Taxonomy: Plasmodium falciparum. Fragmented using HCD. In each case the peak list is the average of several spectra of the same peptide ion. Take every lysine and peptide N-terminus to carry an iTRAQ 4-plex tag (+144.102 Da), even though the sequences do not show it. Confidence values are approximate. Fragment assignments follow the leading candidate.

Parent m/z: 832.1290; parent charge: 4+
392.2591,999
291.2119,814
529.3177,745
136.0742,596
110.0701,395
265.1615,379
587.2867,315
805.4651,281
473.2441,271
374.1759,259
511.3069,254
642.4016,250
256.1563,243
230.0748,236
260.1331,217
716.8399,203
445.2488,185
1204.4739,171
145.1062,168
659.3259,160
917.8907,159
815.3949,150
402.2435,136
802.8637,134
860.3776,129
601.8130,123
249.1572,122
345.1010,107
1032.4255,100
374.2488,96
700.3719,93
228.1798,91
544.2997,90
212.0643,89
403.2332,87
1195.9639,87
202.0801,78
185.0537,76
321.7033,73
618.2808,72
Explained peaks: y1 291.2119 | y2 392.2591 | y3 529.3177 | y3++ 265.1615 | y4 642.4016 | y4++ 321.7033 | y5 805.4651 | y5++ 403.2332 | b1 260.1331 | b2 374.1759 | b3 473.2441 | b4 587.2867 | b5 700.3719 | b6 815.3949 | b7++ 544.2997 | b8++ 601.8130 | b9++ 659.3259 | b10++ 716.8399 | b12++ 802.8637 | b13++ 860.3776 | b14++ 917.8907 | b16++ 1032.4255 | b19++ 1204.4739 | y2-H2O 374.2488 | y3-H2O 511.3069 | y3-H2O++ 256.1563 | b19-NH3++ 1195.9639 | a3 445.2488 | int DN-CO 202.0801 | int DN 230.0748 | int DDN 345.1010 | int DKDD 618.2808 | immonium H 110.0701 | immonium Y 136.0742 | intact tag 145.1062
Candidate: DNVNIDKDDDGDDDNDNDDIYIHTK, probability 99%
Mods: only the fixed ones
Elemental formula: C128[13C]9H209N36[15N]3O57
Stretches of unproven order: G11-D12, N15-D16, N17-D19